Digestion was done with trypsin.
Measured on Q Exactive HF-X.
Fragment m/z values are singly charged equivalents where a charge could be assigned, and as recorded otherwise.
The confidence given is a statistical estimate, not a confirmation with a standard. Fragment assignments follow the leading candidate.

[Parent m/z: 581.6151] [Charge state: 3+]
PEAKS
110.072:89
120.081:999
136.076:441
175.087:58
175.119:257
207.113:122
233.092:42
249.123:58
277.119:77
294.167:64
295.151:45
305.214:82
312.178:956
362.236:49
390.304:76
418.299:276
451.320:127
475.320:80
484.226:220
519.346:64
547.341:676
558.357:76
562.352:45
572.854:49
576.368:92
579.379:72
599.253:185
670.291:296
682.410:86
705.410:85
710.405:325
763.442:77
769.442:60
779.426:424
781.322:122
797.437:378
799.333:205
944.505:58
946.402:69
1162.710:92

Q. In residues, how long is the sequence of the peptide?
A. Residue count: 12.

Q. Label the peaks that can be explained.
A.
mz,ion
110.072,imm(H)
120.081,imm(F)
136.076,imm(Y)
175.119,y1
249.123,int FE-CO
277.119,int FE
294.167,y2-H2O
295.151,y2-NH3
305.214,cleaved tag
312.178,y2
390.304,a1
418.299,b1
484.226,y4
519.346,a2
547.341,b2
599.253,y5
670.291,y6
682.410,a3
710.405,b3
769.442,a4
779.426,b4-H2O
781.322,y7-H2O
797.437,b4
799.333,y7
944.505,b5
946.402,y8

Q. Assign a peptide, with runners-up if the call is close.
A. (tmtpro)-LEYSFEADGDHR
Probability: 0.99

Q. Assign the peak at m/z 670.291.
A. mz=670.291; ion=y6; description=the last 6 residues (ADGDHR), charge 1+

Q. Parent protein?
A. Integrin alpha-7 isoform X1 (ITGA7, A0A9F2R4H5), residues 514 to 525.

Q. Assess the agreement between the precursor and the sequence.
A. The mass error is +0.1 ppm, as the calculated m/z is 581.6150.